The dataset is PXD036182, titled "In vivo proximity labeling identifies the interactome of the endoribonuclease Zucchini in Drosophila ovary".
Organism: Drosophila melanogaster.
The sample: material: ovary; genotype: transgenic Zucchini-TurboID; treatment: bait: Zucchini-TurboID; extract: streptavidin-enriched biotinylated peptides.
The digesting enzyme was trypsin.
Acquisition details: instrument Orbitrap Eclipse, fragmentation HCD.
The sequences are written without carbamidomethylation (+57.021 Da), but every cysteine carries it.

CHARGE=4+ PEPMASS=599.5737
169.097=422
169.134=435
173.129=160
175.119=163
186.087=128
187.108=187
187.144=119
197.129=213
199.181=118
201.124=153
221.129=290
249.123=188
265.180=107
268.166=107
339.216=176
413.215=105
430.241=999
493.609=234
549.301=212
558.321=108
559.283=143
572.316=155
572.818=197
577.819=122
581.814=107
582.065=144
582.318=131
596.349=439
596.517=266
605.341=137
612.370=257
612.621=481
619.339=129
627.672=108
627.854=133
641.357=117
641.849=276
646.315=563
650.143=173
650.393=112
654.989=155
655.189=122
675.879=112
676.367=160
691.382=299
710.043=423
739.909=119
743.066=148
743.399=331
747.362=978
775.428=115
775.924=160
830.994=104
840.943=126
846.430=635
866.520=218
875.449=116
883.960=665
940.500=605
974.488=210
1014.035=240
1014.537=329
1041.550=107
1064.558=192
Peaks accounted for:
175.12  y1 +R
430.24  y4 +PGT
559.28  y5 +E
646.32  y6 +S
747.36  y7 +T
846.43  y8 +V
974.49  y9 +Q
775.92  y14^2
883.96  y16^2 +SE
940.50  y17^2 +L
1014.04  y18^2 +F
676.37  y18^3
1064.56  y19^2 +T
710.04  y19^3
743.07  y20^3 +V
581.81  y21^4 +P
169.10  b2 +AP
268.17  b3 +V
775.43  b14^2
413.22  y4-NH3
875.45  y16-NH3^2
549.30  b10-NH3^2
577.82  b11-NH3^2
169.13  int(PV-CO)
173.13  int(VT-CO)
197.13  int(PV)
201.12  int(VT)
221.13  int(TF-CO)
249.12  int(TF)
582.07  y21^4 13C
582.32  y21^4 13C2
743.40  y20^3 13C
1014.54  y18^2 13C
Leading candidate: APVTFLSELRGHLQVTSEPGTR (confidence 99%)
Error: +0.1 ppm; Explained intensity: 64%; Backbone bonds with an ion: 14 of 21; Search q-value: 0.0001; Precursor neutral mass: 2394.266 Da; Residues the ladder does not order: S7-E8, L9-L13, P19-T21